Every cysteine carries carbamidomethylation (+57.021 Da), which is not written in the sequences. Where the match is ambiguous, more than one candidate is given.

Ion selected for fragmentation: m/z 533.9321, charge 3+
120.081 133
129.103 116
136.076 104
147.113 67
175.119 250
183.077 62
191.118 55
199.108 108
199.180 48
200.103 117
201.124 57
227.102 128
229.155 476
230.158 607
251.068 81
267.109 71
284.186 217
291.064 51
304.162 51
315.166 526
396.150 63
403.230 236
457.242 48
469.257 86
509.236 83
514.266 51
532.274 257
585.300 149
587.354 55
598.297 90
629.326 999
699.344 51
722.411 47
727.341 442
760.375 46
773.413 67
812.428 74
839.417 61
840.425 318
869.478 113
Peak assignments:
m/z 175.12: y1
m/z 304.16: y2
m/z 403.23: y3
m/z 532.27: y4
m/z 629.33: y5
m/z 315.17: y5^2
m/z 469.26: b4
m/z 598.30: b5
m/z 727.34: b6
m/z 840.43: b7
m/z 514.27: y4-H2O
m/z 191.12: a2
m/z 699.34: a6
m/z 812.43: a7
m/z 199.11: PE-CO internal
m/z 227.10: PE internal
m/z 267.11: HE internal
m/z 396.15: HEE internal
m/z 509.24: IHEE internal
m/z 120.08: imm F
Suggested sequence: AFIHEELMPEVER, almost certain, 99%
Calculated mass: 1598.7763 Da | Mass error: -1.1 ppm | Bond coverage: 9 of 12 | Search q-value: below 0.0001 | Species: Myxococcus xanthus | Residues whose order the peaks leave open: A1-H4

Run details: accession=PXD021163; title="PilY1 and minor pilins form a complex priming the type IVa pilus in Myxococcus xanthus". Taxon: Myxococcus xanthus DK 1622. Sample conditions: strain: DK1622 derivative. Digestion protease: trypsin. Instrument | Q Exactive.